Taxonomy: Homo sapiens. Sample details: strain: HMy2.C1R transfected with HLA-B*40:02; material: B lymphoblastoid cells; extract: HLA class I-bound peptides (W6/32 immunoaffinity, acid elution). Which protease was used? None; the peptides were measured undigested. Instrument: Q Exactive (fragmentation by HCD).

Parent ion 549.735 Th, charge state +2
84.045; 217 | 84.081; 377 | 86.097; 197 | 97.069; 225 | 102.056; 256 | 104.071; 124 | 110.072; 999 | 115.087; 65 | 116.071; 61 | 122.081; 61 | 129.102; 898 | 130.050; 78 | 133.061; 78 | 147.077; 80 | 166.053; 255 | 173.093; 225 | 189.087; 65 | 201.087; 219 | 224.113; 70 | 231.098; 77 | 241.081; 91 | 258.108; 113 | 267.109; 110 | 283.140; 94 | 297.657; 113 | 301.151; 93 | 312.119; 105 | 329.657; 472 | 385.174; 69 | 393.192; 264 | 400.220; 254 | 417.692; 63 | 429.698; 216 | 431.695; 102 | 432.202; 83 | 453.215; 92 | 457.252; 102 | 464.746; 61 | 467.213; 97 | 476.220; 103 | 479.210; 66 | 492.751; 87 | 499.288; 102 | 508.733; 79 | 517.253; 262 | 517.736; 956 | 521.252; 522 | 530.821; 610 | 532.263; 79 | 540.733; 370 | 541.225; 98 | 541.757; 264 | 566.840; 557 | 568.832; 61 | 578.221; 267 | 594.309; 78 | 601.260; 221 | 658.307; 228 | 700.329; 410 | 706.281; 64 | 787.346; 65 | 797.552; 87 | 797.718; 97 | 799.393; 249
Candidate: [-17.0265]-QEAEHQRAM[+15.9949] (99%)
PTMs: cyclisation to pyroglutamate on the N-terminus and oxidation on M9; Chemical formula: C43H67N15O17S; Calculated monoisotopic mass: 1097.4560 Da; Explained intensity: 47%; Bond coverage: 7 of 8; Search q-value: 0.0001; Protein match: Ras GTPase-activating-like protein IQGAP1 (IQGAP1, P46940); Location: 1416-1424; Taxon: Homo sapiens; Neutral mass: 1097.455 Da; Order not fixed by the main ion series: Q1-E2
Explained peaks: y(1) = 166.053, y(3) = 393.192, y(4) = 521.252, y(5) = 658.307, y(5)(2+) = 329.657, y(6) = 787.346, y(7)(2+) = 429.698, b(2) = 241.081, b(3) = 312.119, b(5) = 578.221, b(6) = 706.281, b(7)(2+) = 431.695, b(8)(2+) = 467.213, y(2)-CH4SO = 173.093, y(4)-CH4SO = 457.252, y(5)-CH4SO = 594.309, y(5)-CH4SO(2+) = 297.657, y(6)-H2O(2+) = 385.174, a(1) = 84.045, parent-CH4SO(2+) = 517.736, parent-H2O(2+) = 540.733, parent-NH3(2+) = 541.225, immonium E = 102.056, immonium H = 110.072